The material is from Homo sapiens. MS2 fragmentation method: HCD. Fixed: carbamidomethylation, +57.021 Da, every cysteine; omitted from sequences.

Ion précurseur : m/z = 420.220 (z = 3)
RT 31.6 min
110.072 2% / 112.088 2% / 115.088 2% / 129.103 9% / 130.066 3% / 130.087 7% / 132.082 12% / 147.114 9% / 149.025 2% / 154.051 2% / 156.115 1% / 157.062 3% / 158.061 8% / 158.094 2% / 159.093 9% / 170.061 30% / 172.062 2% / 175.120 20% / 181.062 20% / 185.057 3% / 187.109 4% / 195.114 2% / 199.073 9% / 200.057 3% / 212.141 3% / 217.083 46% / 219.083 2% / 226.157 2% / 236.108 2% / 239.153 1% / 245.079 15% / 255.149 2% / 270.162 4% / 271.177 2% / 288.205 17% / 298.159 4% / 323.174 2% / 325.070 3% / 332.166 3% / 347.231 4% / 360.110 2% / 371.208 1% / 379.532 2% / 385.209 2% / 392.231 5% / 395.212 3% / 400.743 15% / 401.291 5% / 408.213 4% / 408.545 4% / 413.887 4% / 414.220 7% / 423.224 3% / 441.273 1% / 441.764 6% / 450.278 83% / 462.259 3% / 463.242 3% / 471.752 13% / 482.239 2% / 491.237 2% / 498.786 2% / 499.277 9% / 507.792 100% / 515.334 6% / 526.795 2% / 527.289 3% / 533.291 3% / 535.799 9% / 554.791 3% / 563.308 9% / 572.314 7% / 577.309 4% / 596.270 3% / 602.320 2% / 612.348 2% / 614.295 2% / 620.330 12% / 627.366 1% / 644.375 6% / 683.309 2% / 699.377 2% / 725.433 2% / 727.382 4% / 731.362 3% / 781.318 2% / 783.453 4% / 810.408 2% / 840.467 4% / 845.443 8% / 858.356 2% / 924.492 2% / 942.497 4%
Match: DEDVRENIIR
Probability correct: 0.99
Could also be: nothing close
Modifications: none; Calculated mass: 1257.6313 Da; Source protein: Cadherin-8 (CDH8, P55286); Taxon: Homo sapiens; Neutral mass: 1257.638 Da; Order not shown by the fragments: none
Ion assignments: 112.088 imm R-NH3; 158.094 y1-NH3+; 175.120 y1+; 217.083 a2+; 245.079 b2+; 271.177 y2-NH3+; 288.205 y2+; 360.110 b3+; 371.208 int(DVR); 392.231 y6-NH3++; 400.743 y6++; 401.291 y3+; 414.220 p-H2O+++; 441.273 y7-H2O++; 441.764 y7-NH3++; 450.278 y7++; 498.786 y8-H2O++; 499.277 y8-NH3++; 507.792 y8++; 515.334 y4+; 563.308 y9-H2O++; 572.314 y9++; 644.375 y5+; 783.453 y6-NH3+